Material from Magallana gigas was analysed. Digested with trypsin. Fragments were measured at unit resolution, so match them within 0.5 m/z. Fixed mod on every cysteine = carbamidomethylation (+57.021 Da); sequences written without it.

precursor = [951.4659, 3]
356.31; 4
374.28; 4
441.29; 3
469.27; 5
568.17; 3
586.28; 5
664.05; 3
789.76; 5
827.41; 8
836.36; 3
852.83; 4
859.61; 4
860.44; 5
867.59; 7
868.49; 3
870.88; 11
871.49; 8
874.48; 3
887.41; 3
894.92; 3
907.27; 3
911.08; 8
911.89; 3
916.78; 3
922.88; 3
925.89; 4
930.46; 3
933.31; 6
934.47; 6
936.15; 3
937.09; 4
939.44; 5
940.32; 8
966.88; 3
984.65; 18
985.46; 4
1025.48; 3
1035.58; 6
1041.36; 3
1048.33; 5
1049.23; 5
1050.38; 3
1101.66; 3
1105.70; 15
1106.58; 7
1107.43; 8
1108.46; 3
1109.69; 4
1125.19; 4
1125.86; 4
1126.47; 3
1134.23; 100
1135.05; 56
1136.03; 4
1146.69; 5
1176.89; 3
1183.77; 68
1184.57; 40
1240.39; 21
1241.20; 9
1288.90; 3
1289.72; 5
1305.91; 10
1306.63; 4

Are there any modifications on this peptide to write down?
The answer is no.

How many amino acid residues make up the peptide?
25 residues long.

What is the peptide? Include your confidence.
ELMIVGNQFSYEDFAPHGISVLEEK
Confidence in the match: very strong, 99%
Not ruled out: n/a

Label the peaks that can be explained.
1134.23 y20^2
1183.77 y21^2
1240.39 y22^2
984.65 y17^2
1105.70 y19^2
870.88 y23^3
1305.91 y23^2
827.41 y22^3
911.08 y16^2
586.28 b5
469.27 b4-H2O
374.28 b3
874.48 y8
664.05 y12^2

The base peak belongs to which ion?
mz=1134.23; ion=y20^2; description=the last 20 residues (GNQFSYEDFAPHGISVLEEK), charge 2+